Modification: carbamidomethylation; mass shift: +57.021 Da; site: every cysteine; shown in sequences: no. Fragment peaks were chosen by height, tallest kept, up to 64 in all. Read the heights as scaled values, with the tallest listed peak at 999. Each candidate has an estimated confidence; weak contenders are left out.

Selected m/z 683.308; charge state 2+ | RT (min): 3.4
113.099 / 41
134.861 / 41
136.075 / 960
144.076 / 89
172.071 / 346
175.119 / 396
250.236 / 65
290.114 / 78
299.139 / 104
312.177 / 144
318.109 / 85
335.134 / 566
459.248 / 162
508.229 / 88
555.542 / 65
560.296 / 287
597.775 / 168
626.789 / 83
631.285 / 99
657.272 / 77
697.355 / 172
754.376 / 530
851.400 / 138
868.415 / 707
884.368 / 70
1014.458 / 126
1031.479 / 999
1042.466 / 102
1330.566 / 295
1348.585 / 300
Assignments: {"136.075": "imm(Y)", "144.076": "a2", "172.071": "b2", "175.119": "y1", "312.177": "y2", "318.109": "b3-NH3", "335.134": "b3", "459.248": "y3", "560.296": "y4", "597.775": "y9++", "697.355": "y5", "754.376": "y6", "851.400": "y7-NH3", "868.415": "y7", "1014.458": "y8-NH3", "1031.479": "y8"}
ID: NGYYNGHTFHR
Certainty: 0.99
Formula: C61H80N20O17 | Explained intensity: 80% | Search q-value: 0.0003 | Residues whose order the peaks leave open: N1-G2

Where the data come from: Sample details: material: cells. Proteolytic enzyme: trypsin. Source instrument: Orbitrap Fusion Lumos.